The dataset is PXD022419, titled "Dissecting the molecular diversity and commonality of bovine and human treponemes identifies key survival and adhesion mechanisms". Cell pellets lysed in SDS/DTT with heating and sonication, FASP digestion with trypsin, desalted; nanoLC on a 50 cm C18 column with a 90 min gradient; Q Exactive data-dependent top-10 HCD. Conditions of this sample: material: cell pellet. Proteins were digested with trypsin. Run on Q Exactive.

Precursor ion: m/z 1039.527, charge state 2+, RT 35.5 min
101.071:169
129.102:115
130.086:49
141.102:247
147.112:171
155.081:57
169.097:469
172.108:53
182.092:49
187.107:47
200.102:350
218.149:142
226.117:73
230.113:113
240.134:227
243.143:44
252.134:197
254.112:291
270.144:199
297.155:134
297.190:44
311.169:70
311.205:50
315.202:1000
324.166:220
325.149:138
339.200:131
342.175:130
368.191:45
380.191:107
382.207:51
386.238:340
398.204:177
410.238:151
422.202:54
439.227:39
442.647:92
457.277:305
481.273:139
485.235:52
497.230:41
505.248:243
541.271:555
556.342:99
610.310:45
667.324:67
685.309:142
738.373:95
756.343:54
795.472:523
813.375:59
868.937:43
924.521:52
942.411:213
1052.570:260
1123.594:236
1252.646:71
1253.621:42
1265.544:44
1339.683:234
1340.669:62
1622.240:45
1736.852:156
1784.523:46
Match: QAAAPATQSEAGAEPAAVAAPAK (prob. 0.99)
Monoisotopic mass: 2077.0440 Da; Protein: Ion-translocating oxidoreductase complex subunit E (rnfE, A0AA87NNU9); Residues: 247-269; Precursor neutral mass: 2077.039 Da; Order taken from the database: Q1-A2, A6-Q8, G12-A13, P15-A17
Assignments: [(101.071, "a1"), (129.102, "y1-18"), (130.086, "y1-17"), (141.102, "int(AP-28)"), (147.112, "y1"), (169.097, "int(AP)"), (172.108, "a2"), (182.092, "b2-18"), (200.102, "b2"), (218.149, "y2"), (230.113, "int(TQ)"), (240.134, "int(AAP)"), (243.143, "a3"), (252.134, "int(PAT-18)"), (254.112, "b3-17"), (270.144, "int(PAT)"), (297.190, "y3-18"), (311.169, "int(AAAP)"), (315.202, "y3"), (324.166, "b4-18"), (325.149, "b4-17"), (339.200, "int(PAAV)"), (342.175, "b4"), (386.238, "y4"), (398.204, "int(PATQ)"), (410.238, "int(PAAVA)"), (422.202, "b5-17"), (439.227, "b5"), (457.277, "y5"), (481.273, "int(PAAVAA)"), (485.235, "int(PATQS)"), (556.342, "y6"), (795.472, "y9"), (868.937, "y19^2"), (924.521, "y10"), (1052.570, "y12"), (1123.594, "y13"), (1252.646, "y14"), (1339.683, "y15"), (1736.852, "y19")]